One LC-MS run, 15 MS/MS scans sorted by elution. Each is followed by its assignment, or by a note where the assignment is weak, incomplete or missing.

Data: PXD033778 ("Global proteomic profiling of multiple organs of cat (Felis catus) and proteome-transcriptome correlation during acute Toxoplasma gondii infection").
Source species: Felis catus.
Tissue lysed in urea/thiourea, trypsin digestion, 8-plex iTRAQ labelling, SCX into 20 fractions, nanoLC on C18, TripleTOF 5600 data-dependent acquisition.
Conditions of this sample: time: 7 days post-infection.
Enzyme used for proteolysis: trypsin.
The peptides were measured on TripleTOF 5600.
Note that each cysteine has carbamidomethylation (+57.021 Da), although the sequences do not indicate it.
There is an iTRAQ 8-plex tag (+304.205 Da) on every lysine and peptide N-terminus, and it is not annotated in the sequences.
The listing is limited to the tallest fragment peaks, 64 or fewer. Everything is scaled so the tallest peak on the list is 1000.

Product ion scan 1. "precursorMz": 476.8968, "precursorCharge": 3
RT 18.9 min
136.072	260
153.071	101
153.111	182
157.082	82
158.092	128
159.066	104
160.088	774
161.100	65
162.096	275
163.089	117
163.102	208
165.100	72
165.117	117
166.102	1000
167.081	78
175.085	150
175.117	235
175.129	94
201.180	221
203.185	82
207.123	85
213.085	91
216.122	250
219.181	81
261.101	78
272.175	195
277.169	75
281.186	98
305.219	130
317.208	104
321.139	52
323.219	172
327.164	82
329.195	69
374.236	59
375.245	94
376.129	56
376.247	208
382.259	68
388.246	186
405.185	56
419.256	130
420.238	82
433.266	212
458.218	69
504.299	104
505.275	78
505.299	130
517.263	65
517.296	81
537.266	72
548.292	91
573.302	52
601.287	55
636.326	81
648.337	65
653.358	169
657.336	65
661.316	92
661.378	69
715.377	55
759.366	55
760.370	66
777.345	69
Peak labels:
175.117: y1
376.247: b1
505.299: b2
158.092: y1-NH3
636.326: b3
517.263: y4
Candidate peptides: {"AEMM[Oxidation]ELNDR": 0.70, "AEM[Oxidation]MELNDR": 0.20}
Organism: Felis catus
Precursor neutral mass: 1427.669 Da

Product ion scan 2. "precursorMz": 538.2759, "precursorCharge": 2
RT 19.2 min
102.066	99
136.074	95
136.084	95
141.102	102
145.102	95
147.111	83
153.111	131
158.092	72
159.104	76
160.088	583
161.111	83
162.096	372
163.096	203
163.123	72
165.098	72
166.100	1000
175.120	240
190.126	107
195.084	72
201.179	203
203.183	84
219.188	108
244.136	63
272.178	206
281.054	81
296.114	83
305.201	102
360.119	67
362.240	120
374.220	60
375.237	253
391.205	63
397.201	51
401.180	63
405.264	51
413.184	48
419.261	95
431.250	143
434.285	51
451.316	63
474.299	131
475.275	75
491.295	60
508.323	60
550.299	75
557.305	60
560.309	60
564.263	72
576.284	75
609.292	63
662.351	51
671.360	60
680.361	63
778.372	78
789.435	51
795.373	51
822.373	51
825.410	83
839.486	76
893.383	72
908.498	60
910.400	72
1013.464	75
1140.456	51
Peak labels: no ion series assigned
Candidate peptides: not identified
Precursor neutral mass: 1074.537 Da

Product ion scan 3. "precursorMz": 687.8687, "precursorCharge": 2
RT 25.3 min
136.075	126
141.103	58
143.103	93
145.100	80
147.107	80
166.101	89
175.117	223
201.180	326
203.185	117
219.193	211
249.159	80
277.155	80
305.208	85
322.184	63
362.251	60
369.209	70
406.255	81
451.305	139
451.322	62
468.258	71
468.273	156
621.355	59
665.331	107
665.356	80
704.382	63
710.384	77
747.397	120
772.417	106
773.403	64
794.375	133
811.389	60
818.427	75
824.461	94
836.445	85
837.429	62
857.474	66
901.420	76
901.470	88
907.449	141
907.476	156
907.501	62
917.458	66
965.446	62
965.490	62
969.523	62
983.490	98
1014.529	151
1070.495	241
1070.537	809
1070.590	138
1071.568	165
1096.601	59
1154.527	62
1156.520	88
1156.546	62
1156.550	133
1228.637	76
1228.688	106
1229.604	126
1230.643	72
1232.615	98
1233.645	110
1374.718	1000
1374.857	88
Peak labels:
1374.718: precursor
175.117: y1
468.273: b1
907.449: y7
794.375: y6
136.075: Y immonium
665.331: y5
305.208: whole tag
710.384: b3
322.184: y2
Candidate peptides: {"YLENQTFR": 0.85}
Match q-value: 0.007
Organism: Felis catus
Precursor neutral mass: 1373.723 Da

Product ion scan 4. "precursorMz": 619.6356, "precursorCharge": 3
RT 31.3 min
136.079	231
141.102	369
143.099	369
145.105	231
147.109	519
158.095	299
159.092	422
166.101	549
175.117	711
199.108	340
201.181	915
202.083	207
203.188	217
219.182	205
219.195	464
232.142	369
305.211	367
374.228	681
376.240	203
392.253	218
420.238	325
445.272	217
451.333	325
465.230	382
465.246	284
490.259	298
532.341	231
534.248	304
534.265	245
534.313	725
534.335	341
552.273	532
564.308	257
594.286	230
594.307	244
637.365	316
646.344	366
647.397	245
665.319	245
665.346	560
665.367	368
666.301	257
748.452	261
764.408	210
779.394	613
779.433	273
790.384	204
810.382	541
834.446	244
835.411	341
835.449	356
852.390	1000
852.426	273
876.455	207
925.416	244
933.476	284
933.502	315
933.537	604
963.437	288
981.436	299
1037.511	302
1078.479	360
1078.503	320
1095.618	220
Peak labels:
852.390: y6
175.117: y1
779.394: b4
552.273: b2
159.092: W immonium
665.367: b3
305.211: whole tag
1078.503: y8
637.365: a3
158.095: y1-NH3
981.436: y7
963.437: y7-H2O
465.246: b1
534.265: b2-H2O
876.455: b5
Candidate peptides: {"CSLNPEWNETFR": 0.99}
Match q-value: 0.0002
Organism: Felis catus
Precursor neutral mass: 1855.885 Da

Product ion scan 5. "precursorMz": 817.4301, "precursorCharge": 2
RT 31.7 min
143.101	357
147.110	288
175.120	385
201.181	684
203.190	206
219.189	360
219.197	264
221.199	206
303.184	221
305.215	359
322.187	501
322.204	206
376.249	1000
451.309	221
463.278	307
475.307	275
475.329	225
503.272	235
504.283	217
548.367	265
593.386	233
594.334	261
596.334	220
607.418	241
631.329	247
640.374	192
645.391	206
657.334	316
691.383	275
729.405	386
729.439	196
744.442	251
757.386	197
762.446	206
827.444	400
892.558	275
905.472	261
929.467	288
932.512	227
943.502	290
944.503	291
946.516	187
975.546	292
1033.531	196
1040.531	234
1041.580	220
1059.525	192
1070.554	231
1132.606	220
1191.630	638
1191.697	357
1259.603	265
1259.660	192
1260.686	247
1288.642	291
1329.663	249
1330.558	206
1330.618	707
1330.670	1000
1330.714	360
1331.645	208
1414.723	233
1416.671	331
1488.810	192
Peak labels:
729.405: y6
175.120: y1
305.215: whole tag
463.278: b2
944.503: y8 isotope
943.502: y8
691.383: b4
905.472: b6
Candidate peptides: {"SAMPVDAPLCLR": 0.85}
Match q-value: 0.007
Organism: Felis catus
Precursor neutral mass: 1632.846 Da

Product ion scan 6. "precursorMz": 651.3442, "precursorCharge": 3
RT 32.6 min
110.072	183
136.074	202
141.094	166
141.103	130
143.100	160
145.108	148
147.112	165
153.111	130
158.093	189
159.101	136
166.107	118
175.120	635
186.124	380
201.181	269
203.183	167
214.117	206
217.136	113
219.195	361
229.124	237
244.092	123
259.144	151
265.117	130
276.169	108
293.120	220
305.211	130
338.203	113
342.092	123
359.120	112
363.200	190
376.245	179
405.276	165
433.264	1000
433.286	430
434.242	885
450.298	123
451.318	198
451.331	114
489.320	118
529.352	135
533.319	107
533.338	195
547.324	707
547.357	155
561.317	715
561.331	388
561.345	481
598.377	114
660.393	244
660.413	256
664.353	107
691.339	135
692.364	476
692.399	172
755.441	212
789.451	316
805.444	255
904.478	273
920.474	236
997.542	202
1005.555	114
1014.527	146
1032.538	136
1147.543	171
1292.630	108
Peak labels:
433.264: b1
434.242: y4
547.324: y5
175.120: y1
692.364: b3
561.331: b2
789.451: y7
904.478: y8
660.413: y6
805.444: b4
920.474: b5
533.338: a2
363.200: y3
158.093: y1-NH3
1147.543: y10
405.276: a1
259.144: y2-NH3
1014.527: y9-H2O
1032.538: y9
244.092: DQ internal
359.120: DQD internal
276.169: y2
1292.630: b8
Candidate peptides: {"QQMLDQDELLASTR": 0.99}
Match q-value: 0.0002
Organism: Felis catus
Precursor neutral mass: 1951.011 Da

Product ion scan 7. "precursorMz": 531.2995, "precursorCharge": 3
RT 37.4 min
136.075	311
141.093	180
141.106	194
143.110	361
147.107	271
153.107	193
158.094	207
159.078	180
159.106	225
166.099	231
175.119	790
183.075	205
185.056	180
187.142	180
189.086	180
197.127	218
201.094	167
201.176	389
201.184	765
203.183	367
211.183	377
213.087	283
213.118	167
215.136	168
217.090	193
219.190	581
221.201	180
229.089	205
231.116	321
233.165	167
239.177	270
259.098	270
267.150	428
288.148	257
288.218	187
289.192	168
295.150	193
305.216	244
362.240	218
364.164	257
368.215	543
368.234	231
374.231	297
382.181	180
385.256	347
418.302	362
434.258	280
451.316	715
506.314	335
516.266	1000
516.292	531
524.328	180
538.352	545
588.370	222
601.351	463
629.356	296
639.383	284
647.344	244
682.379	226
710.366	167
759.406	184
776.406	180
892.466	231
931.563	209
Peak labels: no ion series assigned
Candidate peptides: no peptide assigned
Precursor neutral mass: 1590.877 Da

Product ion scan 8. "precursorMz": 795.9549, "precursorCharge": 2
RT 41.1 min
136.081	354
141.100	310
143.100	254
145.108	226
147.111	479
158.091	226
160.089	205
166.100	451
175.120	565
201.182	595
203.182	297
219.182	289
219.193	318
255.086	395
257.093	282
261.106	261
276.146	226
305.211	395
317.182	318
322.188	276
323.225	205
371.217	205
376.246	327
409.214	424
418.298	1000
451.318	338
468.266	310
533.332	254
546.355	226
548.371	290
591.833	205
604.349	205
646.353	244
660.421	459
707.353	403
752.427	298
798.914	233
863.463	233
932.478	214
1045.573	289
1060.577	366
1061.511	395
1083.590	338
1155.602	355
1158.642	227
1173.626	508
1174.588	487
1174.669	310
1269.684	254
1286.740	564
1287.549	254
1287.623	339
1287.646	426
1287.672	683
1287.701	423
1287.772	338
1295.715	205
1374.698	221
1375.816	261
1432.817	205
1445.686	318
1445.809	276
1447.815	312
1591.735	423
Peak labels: no ion series assigned
Candidate peptides: no peptide assigned
Precursor neutral mass: 1589.895 Da

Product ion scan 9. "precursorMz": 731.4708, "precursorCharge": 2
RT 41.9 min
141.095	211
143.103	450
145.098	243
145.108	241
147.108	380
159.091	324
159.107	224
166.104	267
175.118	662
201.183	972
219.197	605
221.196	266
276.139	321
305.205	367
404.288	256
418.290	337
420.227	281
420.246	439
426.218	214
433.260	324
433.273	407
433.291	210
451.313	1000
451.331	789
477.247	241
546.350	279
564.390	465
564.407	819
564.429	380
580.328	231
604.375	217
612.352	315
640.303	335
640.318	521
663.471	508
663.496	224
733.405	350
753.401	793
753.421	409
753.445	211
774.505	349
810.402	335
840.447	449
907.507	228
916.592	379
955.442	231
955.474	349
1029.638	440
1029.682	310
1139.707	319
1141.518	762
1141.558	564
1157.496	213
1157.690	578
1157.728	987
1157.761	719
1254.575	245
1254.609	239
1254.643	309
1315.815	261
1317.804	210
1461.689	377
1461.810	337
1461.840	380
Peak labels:
175.118: y1
1157.690: b8-NH3
433.273: b1
916.592: y8
1029.682: y9
546.350: b2
Candidate peptides: {"QLTTISLIIR": 0.90}
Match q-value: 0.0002
Organism: Felis catus
Precursor neutral mass: 1460.927 Da

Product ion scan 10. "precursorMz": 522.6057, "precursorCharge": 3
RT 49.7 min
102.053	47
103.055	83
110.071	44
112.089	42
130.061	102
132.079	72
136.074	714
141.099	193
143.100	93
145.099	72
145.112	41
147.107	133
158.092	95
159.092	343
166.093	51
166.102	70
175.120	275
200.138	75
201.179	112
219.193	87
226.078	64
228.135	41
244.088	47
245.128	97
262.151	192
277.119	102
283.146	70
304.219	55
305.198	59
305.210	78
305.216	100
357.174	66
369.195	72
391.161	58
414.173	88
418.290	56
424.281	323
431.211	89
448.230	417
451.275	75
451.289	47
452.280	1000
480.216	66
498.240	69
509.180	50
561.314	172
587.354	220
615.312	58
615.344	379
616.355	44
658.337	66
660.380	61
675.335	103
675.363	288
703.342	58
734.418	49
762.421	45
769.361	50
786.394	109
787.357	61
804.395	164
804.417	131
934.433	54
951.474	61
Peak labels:
452.280: b1
136.074: Y immonium
448.230: y3
615.344: b2
159.092: W immonium
424.281: a1
675.363: y5
175.120: y1
587.354: a2
262.151: y2
561.314: y4
804.395: y6
786.394: y6-H2O
277.119: FE internal
245.128: y2-NH3
158.092: y1-NH3
431.211: y3-NH3
200.138: NL-CO internal
357.174: ENL internal
658.337: y5-NH3
951.474: y7
391.161: FEN internal
934.433: y7-NH3
734.418: a3
102.053: E immonium
762.421: b3
228.135: NL internal
Candidate peptides: {"FYFENLWSR": 0.99}
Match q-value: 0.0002
Organism: Felis catus
Precursor neutral mass: 1564.795 Da

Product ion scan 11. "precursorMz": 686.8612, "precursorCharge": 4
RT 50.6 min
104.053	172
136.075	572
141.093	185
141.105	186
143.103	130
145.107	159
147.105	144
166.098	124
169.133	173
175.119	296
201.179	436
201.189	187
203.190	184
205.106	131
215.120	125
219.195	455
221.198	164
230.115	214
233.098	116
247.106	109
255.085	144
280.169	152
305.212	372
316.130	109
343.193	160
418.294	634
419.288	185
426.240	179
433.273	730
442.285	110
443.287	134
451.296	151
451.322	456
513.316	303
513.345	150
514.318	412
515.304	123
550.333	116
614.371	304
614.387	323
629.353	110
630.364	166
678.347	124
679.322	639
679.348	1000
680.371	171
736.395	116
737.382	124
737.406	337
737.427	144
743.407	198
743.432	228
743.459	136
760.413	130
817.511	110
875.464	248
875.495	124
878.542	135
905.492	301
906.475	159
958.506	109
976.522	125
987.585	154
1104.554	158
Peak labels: no ion series assigned
Candidate peptides: no reliable match
Precursor neutral mass: 2743.416 Da

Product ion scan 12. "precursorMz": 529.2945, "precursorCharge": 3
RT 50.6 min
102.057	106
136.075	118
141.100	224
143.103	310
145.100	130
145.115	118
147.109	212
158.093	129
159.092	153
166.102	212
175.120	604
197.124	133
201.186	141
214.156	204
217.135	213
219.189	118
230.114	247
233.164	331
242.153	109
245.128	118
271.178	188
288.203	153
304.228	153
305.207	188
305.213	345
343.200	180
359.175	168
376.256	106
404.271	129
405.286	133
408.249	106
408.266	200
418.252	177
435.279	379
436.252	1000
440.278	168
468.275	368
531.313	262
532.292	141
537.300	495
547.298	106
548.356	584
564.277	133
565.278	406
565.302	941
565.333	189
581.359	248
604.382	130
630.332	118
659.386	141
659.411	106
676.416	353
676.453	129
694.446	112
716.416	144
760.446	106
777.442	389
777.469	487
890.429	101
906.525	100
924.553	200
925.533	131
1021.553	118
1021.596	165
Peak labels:
436.252: b1
565.302: b2
175.120: y1
548.356: y4
537.300: a2
777.469: y6
435.279: y3
676.416: y5
305.213: whole tag
230.114: TQ internal
217.135: PF-CO internal
214.156: QI-CO internal
408.266: a1
271.178: y2-NH3
343.200: TQI internal
418.252: y3-NH3
1021.596: y8
288.203: y2
659.386: y5-NH3
158.093: y1-NH3
245.128: PF internal
242.153: QI internal
102.057: E immonium
760.446: y6-NH3
906.525: y7-H2O
Candidate peptides: {"MEPFTQIFLR": 0.99}
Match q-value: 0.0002
Organism: Felis catus
Precursor neutral mass: 1584.862 Da

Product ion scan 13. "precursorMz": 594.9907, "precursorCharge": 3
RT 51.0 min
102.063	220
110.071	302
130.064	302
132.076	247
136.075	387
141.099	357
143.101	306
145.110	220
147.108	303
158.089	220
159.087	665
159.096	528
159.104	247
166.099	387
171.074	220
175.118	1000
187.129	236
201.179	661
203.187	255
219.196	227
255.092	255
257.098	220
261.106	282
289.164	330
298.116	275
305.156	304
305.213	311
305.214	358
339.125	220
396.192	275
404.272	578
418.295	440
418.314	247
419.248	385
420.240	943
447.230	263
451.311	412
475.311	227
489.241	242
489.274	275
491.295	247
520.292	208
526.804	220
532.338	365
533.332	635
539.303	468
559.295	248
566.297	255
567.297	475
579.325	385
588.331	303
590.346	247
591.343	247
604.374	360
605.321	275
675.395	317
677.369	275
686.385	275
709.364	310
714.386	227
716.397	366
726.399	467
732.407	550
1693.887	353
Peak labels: no ion series assigned
Candidate peptides: no reliable match
Precursor neutral mass: 1781.950 Da

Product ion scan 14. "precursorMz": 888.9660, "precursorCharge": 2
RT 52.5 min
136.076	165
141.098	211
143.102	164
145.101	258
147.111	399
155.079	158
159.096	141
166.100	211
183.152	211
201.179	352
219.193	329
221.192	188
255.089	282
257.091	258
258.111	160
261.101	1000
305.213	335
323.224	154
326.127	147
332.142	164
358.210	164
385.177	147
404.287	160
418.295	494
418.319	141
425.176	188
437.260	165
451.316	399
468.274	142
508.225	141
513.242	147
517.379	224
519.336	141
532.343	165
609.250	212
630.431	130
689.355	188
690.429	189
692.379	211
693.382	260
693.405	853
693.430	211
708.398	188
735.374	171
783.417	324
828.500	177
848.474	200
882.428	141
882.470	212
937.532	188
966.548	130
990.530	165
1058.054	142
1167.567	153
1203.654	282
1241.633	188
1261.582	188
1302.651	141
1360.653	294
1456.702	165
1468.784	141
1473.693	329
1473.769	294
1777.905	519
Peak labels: no ion series assigned
Candidate peptides: no confident match
Precursor neutral mass: 1775.917 Da

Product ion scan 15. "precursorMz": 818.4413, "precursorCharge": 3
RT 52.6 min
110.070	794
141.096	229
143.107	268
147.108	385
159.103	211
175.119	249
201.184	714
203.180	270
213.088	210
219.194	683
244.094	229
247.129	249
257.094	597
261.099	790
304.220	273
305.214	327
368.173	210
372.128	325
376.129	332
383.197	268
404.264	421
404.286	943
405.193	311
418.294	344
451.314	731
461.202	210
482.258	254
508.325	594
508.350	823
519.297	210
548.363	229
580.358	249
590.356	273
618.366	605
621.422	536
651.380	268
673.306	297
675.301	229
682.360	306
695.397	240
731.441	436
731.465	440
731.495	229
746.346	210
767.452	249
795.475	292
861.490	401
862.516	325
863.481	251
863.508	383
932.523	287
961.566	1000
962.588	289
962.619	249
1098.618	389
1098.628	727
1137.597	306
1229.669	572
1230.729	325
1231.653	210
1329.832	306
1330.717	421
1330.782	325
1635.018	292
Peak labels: no ion series assigned
Candidate peptides: not identified
Precursor neutral mass: 2452.302 Da